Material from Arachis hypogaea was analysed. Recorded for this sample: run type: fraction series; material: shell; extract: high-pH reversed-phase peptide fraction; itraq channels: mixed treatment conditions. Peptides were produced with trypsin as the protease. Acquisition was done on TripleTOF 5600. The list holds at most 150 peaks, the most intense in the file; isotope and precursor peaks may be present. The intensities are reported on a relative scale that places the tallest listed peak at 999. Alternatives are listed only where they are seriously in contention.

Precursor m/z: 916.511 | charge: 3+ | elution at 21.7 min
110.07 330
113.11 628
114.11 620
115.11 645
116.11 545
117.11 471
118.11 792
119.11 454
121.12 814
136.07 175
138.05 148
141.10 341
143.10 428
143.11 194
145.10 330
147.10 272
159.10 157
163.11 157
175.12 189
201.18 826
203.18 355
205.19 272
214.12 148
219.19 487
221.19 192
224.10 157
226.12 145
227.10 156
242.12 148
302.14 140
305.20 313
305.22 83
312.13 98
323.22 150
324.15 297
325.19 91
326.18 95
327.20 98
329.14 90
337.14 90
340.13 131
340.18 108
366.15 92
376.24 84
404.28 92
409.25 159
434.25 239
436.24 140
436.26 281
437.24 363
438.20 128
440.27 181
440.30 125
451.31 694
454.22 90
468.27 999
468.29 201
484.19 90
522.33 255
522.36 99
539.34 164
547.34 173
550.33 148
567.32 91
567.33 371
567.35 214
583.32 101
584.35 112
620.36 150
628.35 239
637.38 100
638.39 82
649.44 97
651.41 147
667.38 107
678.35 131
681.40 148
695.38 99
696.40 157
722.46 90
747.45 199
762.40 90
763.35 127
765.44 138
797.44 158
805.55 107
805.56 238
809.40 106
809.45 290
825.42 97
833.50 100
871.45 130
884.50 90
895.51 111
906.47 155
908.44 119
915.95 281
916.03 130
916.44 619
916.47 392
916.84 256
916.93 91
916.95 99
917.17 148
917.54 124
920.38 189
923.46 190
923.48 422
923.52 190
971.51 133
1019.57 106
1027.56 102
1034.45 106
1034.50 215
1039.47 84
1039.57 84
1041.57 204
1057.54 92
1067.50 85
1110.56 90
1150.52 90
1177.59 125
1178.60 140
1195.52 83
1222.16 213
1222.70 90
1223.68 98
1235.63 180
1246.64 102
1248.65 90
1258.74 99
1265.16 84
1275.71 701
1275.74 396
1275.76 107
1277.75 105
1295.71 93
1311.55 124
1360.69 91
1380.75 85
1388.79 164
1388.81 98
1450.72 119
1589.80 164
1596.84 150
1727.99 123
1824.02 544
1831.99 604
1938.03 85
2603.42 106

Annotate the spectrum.
113.11 [reporter ion] | 114.11 [reporter ion] | 115.11 [reporter ion] | 116.11 [reporter ion] | 117.11 [reporter ion] | 118.11 [reporter ion] | 119.11 [reporter ion] | 121.12 [reporter ion] | 136.07 [Imm-Y] | 340.18 [internal PEL] | 437.24 [internal PPEL] | 438.20 [internal NPPE] | 440.27 [a1] | 451.31 [y1] | 468.27 [b1] | 539.34 [a2] | 550.33 [internal PPELI] | 567.33 [b2] | 805.56 [y4] | 809.45 [b4] | 906.47 [b5-NH3] | 923.48 [b5] | 1246.64 [b8] | 1275.71 [y8] | 1388.81 [y9] | 1727.99 [y12]

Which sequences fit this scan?
[+304.2054]-YVQNNPPELIPEEDRVVK[+304.2054]
P(correct): 0.99

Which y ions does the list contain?
y1, y4, y8, y9 and y12.

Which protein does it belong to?
Acetylornithine deacetylase (Ahy_B05g079769, A0A444ZAW8), residues 29 to 46.

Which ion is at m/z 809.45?
What appears at m/z 809.45 is b4, namely the first 4 residues (YVQN), charge 1+.

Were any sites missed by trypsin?
1, C-terminal to R15.